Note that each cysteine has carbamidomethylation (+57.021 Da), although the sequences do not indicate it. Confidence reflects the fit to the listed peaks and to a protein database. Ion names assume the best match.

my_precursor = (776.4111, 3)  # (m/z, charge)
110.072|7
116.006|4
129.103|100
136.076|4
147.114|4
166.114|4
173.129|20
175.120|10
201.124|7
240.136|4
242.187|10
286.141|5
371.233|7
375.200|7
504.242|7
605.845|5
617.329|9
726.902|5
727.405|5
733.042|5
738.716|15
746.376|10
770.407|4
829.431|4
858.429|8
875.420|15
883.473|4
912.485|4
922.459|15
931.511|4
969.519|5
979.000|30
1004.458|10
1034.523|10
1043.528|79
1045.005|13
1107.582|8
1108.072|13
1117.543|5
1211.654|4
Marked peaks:
175.120  y1+
375.200  y3+
504.242  y4+
617.329  y5+
746.376  y6+
875.420  y7+
1004.458  y8+
1117.543  y9+
858.429  y14++
922.459  y15++
979.000  y16++
1043.528  y17++
1107.582  y18++
738.716  y18+++
242.187  b2+
371.233  b3+
605.845  b10++
726.902  b12++
912.485  b15++
1034.523  y17-H2O++
770.407  precursor-H2O+++
727.405  b12++ M+1
Candidates, best first:
1. IKELQARIEELEEELEAER (35%)
2. LKELQARIEELEEELEAER (30%)
3. IKELQARIEELEEEIEAER (30%)
I/L variants: identical fragment masses.

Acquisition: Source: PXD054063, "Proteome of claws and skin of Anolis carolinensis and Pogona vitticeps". The study's record names Anolis carolinensis and Pogona vitticeps. Digested with trypsin. Note that the data were acquired on Orbitrap Exploris 480 with HCD fragmentation.